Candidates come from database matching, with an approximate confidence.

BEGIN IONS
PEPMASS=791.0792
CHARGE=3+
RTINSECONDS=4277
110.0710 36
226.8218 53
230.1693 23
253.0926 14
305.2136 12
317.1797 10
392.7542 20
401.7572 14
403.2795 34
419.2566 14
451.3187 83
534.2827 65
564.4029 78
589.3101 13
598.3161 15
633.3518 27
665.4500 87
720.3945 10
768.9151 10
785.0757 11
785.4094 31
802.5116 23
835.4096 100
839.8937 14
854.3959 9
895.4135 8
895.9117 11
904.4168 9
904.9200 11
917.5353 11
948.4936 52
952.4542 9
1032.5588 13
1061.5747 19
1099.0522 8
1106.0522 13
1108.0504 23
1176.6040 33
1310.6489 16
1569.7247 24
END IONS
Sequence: (tmtpro)-NDVSDLIDYDDHTLK(tmtpro)
Confidence: very high, 99%
Molecular formula: C91[13C]14H165N21[15N]4O36; Calculated mass: 2370.2200 Da; Error: -1.8 ppm; Cleavages seen: 13 of 14; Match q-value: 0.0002
Fragment ions: b5 (835.4096); y3 (665.4500); y1 (451.3187); y2 (564.4029); b2 (534.2827); b6 (948.4936); immonium H (110.0710); b8 (1176.6040); parent-NH3 3+ (785.4094); b3 (633.3518); b11 (1569.7247); y4 (802.5116); y4-H2O 2+ (392.7542); b7 (1061.5747); y8 (1310.6489); y7 2+ (598.3161); b1 (419.2566); internal-DH (253.0926); y4 2+ (401.7572); y6 (1032.5588); y7-H2O 2+ (589.3101); whole tag (305.2136); parent-H2O 3+ (785.0757); b13 2+ M+1 (904.9200); y5 (917.5353); b13-NH3 2+ (895.9117); y10 2+ (768.9151); b14-NH3 2+ (952.4542); b13 2+ (904.4168); b13-H2O 2+ (895.4135)

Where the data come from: The digestion used trypsin. Analysis was carried out on Orbitrap Fusion Lumos.